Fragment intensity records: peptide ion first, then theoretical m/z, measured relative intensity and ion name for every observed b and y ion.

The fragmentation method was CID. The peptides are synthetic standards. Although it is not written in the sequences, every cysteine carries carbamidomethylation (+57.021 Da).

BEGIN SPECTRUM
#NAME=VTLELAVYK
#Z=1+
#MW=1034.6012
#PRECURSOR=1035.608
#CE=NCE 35
627.371(1000) = b6
726.440(467) = b7
593.366(407) = y5
480.282(354) = y4
409.245(227) = y3
889.503(194) = b8
722.408(153) = y6
835.492(131) = y7
556.334(94) = b5
443.250(92) = b4
310.176(69) = y2
314.207(42) = b3
936.540(33) = y8
END SPECTRUM

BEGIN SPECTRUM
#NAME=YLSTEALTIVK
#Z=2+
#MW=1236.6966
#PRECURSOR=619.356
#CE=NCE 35
961.556(1000) = y9
277.155(199) = b2
644.434(146) = y6
460.313(131) = y4
874.524(119) = y8
773.477(80) = y7
573.397(56) = y5
778.398(53) = b7
594.277(52) = b5
364.187(46) = b3
1091.598(40) = b10
359.265(31) = y3
1074.641(26) = y10
665.314(25) = b6
481.282(20) = y9 2+
246.181(19) = y2
879.446(15) = b8
992.530(15) = b9
465.234(9) = b4
537.824(6) = y10 2+
437.766(3) = y8 2+
287.202(1) = y5 2+
END SPECTRUM

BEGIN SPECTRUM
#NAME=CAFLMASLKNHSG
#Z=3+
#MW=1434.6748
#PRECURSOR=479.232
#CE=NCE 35
602.811(1000) = y11 2+
529.277(260) = y10 2+
232.075(103) = b2
379.143(94) = b3
638.329(77) = y12 2+
637.313(65) = b11 2+
472.735(62) = y9 2+
623.268(55) = b5
407.214(54) = y8 2+
542.268(33) = y5
371.696(29) = y7 2+
742.384(25) = y7
492.228(21) = b4
813.421(18) = y8
414.173(18) = y4
655.352(17) = y6
163.071(16) = y2
694.305(12) = b6
944.462(7) = y9
511.762(6) = b9 2+
328.180(5) = y6 2+
781.337(5) = b7
271.638(4) = y5 2+
300.130(4) = y3
568.783(4) = b10 2+
894.421(2) = b8
1136.559(2) = b10
680.829(2) = b12 2+
1022.516(2) = b9
1057.546(1) = y10
207.590(1) = y4 2+
END SPECTRUM

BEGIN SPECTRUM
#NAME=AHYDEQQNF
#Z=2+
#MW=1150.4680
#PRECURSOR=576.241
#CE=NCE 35
493.702(1000) = b8 2+
872.353(468) = b7
744.295(231) = b6
280.129(221) = y2
986.396(197) = b8
616.236(125) = b5
408.188(123) = y3
436.680(118) = b7 2+
536.246(91) = y4
372.167(53) = b3
372.651(53) = b6 2+
487.194(44) = b4
166.086(40) = y1
943.379(33) = y7
209.103(29) = b2
665.289(14) = y5
780.316(13) = y6
244.100(5) = b4 2+
1080.438(2) = y8
END SPECTRUM

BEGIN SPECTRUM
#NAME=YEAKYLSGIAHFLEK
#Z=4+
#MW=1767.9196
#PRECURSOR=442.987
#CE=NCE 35
492.945(1000) = y13 3+
501.274(391) = y9 2+
535.959(279) = y14 3+
536.308(279) = y4
639.348(156) = y11 2+
293.113(143) = b2
457.758(111) = y8 2+
429.248(55) = y7 2+
541.612(52) = b14 3+
384.700(51) = b6 2+
557.816(50) = y10 2+
372.213(48) = y10 3+
372.706(48) = y6 2+
334.519(46) = y9 3+
492.245(46) = b4
411.880(45) = b11 3+
426.568(39) = y11 3+
428.216(29) = b7 2+
469.266(27) = y12 3+
744.404(26) = y6
147.113(25) = y1
655.309(23) = b5
673.367(22) = y5
617.317(22) = b11 2+
364.150(21) = b3
389.239(20) = y3
460.903(19) = b12 3+
747.393(18) = b13 2+
768.393(17) = b6
337.187(16) = y5 2+
513.269(14) = b9 2+
690.851(13) = b12 2+
548.787(12) = b10 2+
328.158(12) = b5 2+
276.155(12) = y2
248.806(11) = y6 3+
268.658(10) = y4 2+
855.425(9) = b7
305.508(6) = y8 3+
456.727(6) = b8 2+
498.598(5) = b13 3+
246.626(4) = b4 2+
912.446(3) = b8
1001.541(3) = y9
286.501(3) = y7 3+
914.509(3) = y8
703.396(3) = y12 2+
225.127(3) = y5 3+
857.488(2) = y7
1025.530(1) = b9
195.123(1) = y3 2+
1096.567(1) = b10
803.435(1) = y14 2+
811.914(1) = b14 2+
END SPECTRUM

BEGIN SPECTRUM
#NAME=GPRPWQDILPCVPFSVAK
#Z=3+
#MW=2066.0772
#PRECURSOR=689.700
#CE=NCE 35
502.765(1000) = y9 2+
532.288(697) = b9 2+
1004.523(569) = y9
1005.535(312) = y17 2+
1063.568(303) = b9
475.746(169) = b8 2+
559.307(154) = y10 2+
950.484(100) = b8
648.372(74) = y6
710.364(68) = b12 2+
925.475(61) = b16 2+
1117.607(34) = y10
580.814(34) = b10 2+
747.440(30) = y7
907.471(29) = y8
837.400(22) = b7
722.373(20) = b6
594.315(15) = b5
660.830(14) = b11 2+
615.849(14) = y11 2+
673.363(14) = y12 2+
311.183(11) = b3
960.993(10) = b17 2+
419.204(8) = b7 2+
832.424(7) = b14 2+
218.150(6) = y2
404.250(5) = y4
551.319(4) = y5
276.163(3) = y5 2+
324.689(3) = y6 2+
454.239(3) = y8 2+
737.392(3) = y13 2+
875.940(3) = b15 2+
830.432(3) = y14 2+
374.224(3) = y7 2+
758.890(2) = b13 2+
1345.718(2) = y12
317.218(2) = y3
1419.720(1) = b12
957.009(1) = y16 2+
1160.621(1) = b10
1230.692(1) = y11
1320.652(1) = b11
END SPECTRUM

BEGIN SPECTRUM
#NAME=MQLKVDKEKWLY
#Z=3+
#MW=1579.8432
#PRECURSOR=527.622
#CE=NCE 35
700.392(1000) = b11 2+
661.379(712) = y10 2+
725.409(241) = y11 2+
182.081(116) = y1
260.106(115) = b2
433.742(95) = y6 2+
604.837(93) = y9 2+
643.850(82) = b10 2+
715.381(69) = b6
738.382(62) = y5
609.340(40) = y4
486.763(39) = b8 2+
422.241(34) = b7 2+
373.190(33) = b3
550.810(31) = b9 2+
866.477(28) = y6
491.256(25) = y7 2+
540.790(23) = y8 2+
295.165(22) = y2
600.354(18) = b5
1080.572(14) = y8
501.285(14) = b4
843.476(13) = b7
481.245(13) = y3
981.504(11) = y7
358.194(10) = b6 2+
972.518(3) = b8
1100.613(2) = b9
1208.667(1) = y9
251.146(1) = b4 2+
END SPECTRUM

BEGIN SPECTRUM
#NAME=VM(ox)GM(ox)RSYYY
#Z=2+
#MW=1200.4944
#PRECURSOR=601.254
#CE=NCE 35
510.717(1000) = b8 2+
857.364(704) = b7
345.145(442) = y2
955.398(410) = y7
1020.428(290) = b8
429.186(165) = b7 2+
551.720(77) = y8 2+
694.301(77) = b6
182.081(67) = y1
247.111(63) = b2
508.208(47) = y3
751.341(42) = y5
607.269(26) = b5
451.168(24) = b4
1102.433(20) = y8
304.133(13) = b3
304.138(13) = b5 2+
898.376(13) = y6
347.654(8) = b6 2+
595.240(2) = y4
376.174(2) = y5 2+
END SPECTRUM